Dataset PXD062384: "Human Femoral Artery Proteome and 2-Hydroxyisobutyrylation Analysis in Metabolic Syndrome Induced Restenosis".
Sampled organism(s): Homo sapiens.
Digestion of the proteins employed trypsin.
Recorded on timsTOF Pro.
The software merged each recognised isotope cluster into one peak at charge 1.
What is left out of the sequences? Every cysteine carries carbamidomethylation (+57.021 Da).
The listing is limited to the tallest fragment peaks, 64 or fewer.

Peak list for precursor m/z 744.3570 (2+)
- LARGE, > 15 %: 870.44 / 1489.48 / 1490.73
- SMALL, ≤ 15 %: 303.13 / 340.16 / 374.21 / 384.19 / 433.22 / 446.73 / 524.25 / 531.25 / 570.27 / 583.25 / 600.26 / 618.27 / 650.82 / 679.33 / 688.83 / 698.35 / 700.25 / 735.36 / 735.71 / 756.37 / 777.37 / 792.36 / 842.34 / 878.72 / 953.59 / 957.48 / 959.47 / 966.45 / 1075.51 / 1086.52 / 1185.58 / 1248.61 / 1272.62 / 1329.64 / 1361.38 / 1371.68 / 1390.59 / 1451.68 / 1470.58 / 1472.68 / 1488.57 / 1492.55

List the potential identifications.
SAGSVESPSVSSTHR (99%)

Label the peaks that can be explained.
y8 870.44 | y9 957.48 | y10 1086.52 | y13 1329.64 | b7-H2O 600.26 | b7 618.27 | b6 531.25 | b5-H2O 384.19 | b4 303.13 | y7-NH3 756.37 | precursor-H2O 2+ 735.36 | y11 1185.58 | b12 1075.51 | y12 1272.62 | y5-NH3 570.27

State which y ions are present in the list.
y8, y9, y10, y11, y12 and y13.

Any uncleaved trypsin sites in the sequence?
None.